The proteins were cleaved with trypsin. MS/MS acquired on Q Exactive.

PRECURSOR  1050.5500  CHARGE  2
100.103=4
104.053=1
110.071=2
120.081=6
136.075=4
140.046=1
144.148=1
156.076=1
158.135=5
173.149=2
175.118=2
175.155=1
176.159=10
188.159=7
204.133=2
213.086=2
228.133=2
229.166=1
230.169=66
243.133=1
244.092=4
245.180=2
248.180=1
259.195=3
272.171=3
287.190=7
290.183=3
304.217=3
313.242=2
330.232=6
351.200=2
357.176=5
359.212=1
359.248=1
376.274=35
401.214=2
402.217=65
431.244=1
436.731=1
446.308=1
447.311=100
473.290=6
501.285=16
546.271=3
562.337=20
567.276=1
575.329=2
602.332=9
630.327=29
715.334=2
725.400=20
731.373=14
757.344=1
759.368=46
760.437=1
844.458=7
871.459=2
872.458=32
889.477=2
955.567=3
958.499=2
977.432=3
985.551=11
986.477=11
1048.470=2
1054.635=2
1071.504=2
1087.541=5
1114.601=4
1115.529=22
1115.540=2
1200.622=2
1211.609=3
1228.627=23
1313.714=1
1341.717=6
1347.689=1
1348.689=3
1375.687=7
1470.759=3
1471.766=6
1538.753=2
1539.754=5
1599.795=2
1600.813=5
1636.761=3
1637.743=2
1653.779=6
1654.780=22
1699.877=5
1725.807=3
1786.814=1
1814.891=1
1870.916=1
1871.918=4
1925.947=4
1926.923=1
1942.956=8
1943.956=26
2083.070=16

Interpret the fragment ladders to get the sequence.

Charge 2+ and m/z 1050.5500 put the neutral mass of the precursor at 2099.085 Da.

y series from the C-terminal end, starting value H2O + H+ (19.018):
y1 376.274: +357.256 = K(+229.16)
y2 447.311: +71.037 = A
y3 562.337: +115.026 = D
y4 725.400: +163.063 = Y
y6 985.551: +260.151 = possibly F + L/I (order not shown)
y7 1114.601: +129.050 = E
y9 1341.717: +227.116 = possibly L/I + N, or Q + V (order not shown)
y10 1470.759: +129.042 = E
y11 1599.795: +129.036 = E
Going from the last y ion to the whole peptide (MH+): 500.30 = possibly D + R, after taking off the terminal +229.16 (order not shown)

With a proton (1.007) as the starting point, the b ladder from the N-terminus reads:
b1 287.190: +286.183 = G with the terminal +229.16
b2 402.217: +115.027 = D
b3 501.285: +99.068 = V
b4 630.327: +129.042 = E
b5 759.368: +129.041 = E
b6 872.458: +113.090 = L/I
b8 1115.540: +243.082 = possibly D + Q, or E + N, or G + W (order not shown)
b9 1228.627: +113.087 = L/I
b10 1375.687: +147.060 = F
b11 1538.753: +163.066 = Y
b12 1653.779: +115.026 = D
Subtract the last b ion from the whole peptide (MH+, less water): 428.30 = possibly A + K(+229.16) (order not shown)

Joining the ladders at b 872.458 and y 1114.601: 114.04 = N

Result: (+229.16)-GDVEEINELFYDAK(+229.16), 2099.083 Da (calculated). Note that the steps do not separate L from I.

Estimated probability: 0.99
Explained peaks:
376.274	y1
447.311	y2
562.337	y3
725.400	y4
985.551	y6
1114.601	y7
1341.717	y9
1470.759	y10
1599.795	y11
287.190	b1
402.217	b2
501.285	b3
630.327	b4
759.368	b5
872.458	b6
1115.540	b8
1228.627	b9
1375.687	b10
1538.753	b11
1653.779	b12
359.248	y1-NH3
1636.761	b12-NH3
259.195	a1
473.290	a3
602.332	a4
731.373	a5
844.458	a6
1087.541	a8
1200.622	a9
1347.689	a10
228.133	internal IN
243.133	internal EI
244.092	internal NE
357.176	internal EIN
120.081	immonium F
136.075	immonium Y
230.169	cleaved tag